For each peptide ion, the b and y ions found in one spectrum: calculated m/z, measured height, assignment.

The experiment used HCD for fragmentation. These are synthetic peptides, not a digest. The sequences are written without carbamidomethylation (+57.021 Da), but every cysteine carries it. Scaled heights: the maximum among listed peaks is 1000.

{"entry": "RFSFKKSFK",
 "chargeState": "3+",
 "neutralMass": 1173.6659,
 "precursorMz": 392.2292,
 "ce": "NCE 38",
 "peaks": {"147.113": [1000, "y1"],"294.181": [617, "y2"],"304.177": [397, "b2"],"381.213": [658, "y3"],"391.209": [917, "b3"],"397.737": [37, "b6++"],"441.253": [106, "b7++"],"509.308": [261, "y4"],"538.277": [543, "b4"],"637.403": [110, "y5"],"666.372": [542, "b5"],"794.467": [114, "b6"]}}

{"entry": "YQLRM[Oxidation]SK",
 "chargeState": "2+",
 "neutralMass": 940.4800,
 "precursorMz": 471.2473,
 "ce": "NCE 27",
 "peaks": {"147.113": [540, "y1"],"234.145": [51, "y2"],"292.129": [807, "b2"],"389.716": [448, "y6++"],"398.195": [46, "b6++"],"405.213": [38, "b3"],"537.281": [199, "y4"],"561.314": [53, "b4"],"650.365": [1000, "y5"],"708.350": [43, "b5"],"778.424": [263, "y6"],"795.382": [231, "b6"]}}

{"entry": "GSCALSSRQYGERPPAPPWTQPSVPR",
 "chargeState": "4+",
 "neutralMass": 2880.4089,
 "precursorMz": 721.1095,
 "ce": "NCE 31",
 "peaks": {"145.061": [37, "b2"],"175.119": [22, "y1"],"272.172": [72, "y2"],"278.166": [189, "y5++"],"305.091": [55, "b3"],"371.240": [23, "y3"],"376.129": [59, "b4"],"458.272": [85, "y4"],"489.213": [22, "b5"],"534.285": [16, "y9++"],"555.325": [1000, "y5"],"573.274": [37, "b16+++"],"582.812": [98, "y10++"],"605.625": [14, "b17+++"],"683.383": [146, "y6"],"700.002": [11, "b19+++"],"726.836": [36, "b13++"],"733.685": [13, "b20+++"],"740.387": [14, "y19+++"],"769.398": [56, "y20+++"],"784.431": [168, "y7"],"798.409": [257, "y21+++"],"836.103": [323, "y22+++"],"857.955": [11, "y15++"],"859.407": [831, "b16++"],"859.782": [171, "y23+++"],"886.466": [45, "y16++"],"907.934": [23, "b17++"],"913.126": [152, "y24+++"],"947.436": [17, "b9"],"956.460": [17, "b18++"],"967.997": [17, "y17++"],"970.510": [41, "y8"],"1049.500": [114, "b19++"],"1067.563": [55, "y9"],"1100.024": [57, "b20++"],"1164.053": [48, "b21++"]}}

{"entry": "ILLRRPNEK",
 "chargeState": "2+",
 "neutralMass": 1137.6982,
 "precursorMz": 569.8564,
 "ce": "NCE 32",
 "peaks": {"147.113": [1000, "y1"],"227.175": [436, "b2"],"244.129": [151, "y4++"],"276.155": [60, "y2"],"326.734": [72, "b5++"],"400.230": [60, "y6++"],"432.282": [306, "b7++"],"456.772": [122, "y7++"],"487.251": [377, "y4"],"496.361": [112, "b4"],"496.804": [883, "b8++"],"513.314": [177, "y8++"],"643.352": [190, "y5"],"652.462": [178, "b5"]}}

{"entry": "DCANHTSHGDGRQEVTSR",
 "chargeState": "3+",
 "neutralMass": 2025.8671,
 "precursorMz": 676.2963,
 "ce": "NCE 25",
 "peaks": {"175.119": [24, "y1"],"276.065": [72, "b2"],"347.102": [25, "b3"],"461.145": [28, "b4"],"462.267": [20, "y4"],"466.749": [1000, "y8++"],"524.263": [24, "y9++"],"552.773": [65, "y10++"],"598.204": [66, "b5"],"621.303": [41, "y11++"],"654.760": [24, "b12++"],"664.819": [174, "y12++"],"699.252": [57, "b6"],"715.343": [244, "y13++"],"783.311": [68, "b14++"],"783.872": [203, "y14++"],"786.284": [19, "b7"],"840.893": [140, "y15++"],"876.412": [136, "y16++"],"923.342": [18, "b8"],"1095.391": [303, "b10"]}}